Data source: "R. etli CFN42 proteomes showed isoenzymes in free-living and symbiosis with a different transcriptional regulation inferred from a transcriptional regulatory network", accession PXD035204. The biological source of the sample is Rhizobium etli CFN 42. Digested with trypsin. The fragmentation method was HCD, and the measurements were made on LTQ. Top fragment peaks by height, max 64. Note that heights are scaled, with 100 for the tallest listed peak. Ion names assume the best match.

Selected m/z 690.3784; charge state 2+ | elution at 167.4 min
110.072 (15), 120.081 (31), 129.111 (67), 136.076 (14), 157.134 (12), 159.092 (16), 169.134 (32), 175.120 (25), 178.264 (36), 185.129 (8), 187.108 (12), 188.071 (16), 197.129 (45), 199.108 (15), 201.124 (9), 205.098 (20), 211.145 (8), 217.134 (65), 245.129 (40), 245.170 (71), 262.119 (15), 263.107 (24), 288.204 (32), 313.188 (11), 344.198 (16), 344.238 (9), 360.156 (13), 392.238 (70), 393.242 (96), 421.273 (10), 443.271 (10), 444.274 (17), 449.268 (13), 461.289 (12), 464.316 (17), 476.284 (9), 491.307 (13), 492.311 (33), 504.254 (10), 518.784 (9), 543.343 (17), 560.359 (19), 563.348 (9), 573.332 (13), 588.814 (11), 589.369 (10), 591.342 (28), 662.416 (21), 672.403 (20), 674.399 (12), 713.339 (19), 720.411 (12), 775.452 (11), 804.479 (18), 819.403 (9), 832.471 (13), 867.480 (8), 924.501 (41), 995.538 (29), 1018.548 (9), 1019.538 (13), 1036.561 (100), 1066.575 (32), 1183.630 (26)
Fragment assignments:
205.098 → y1 +W
262.119 → y2 +G
713.339 → y6
1036.561 → y9 +PLL
518.784 → y9++
1183.630 → y10 +F
197.129 → b2 +VP
344.198 → b3 +F
804.479 → b7
1018.548 → y9-H2O
1019.538 → y9-NH3
443.271 → b8-H2O++
169.134 → a2
461.289 → PLLH internal
560.359 → PLLHV internal
674.399 → PLLHVN internal
110.072 → imm H
120.081 → imm F
159.092 → imm W
Ranked matches:
#1 VPFPLLHVNTGW (99%)
Chemical formula: C68H98N16O15
Theoretical neutral mass: 1378.7398 Da
Mass error: +1.8 ppm
Matched intensity: 29%
Bonds covered: 6 of 11
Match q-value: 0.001
Protein's organism: Rhizobium etli
Termini: one end was not made by the enzyme
Residues the ladder does not order: V1-P2, P4-L6, V8-T10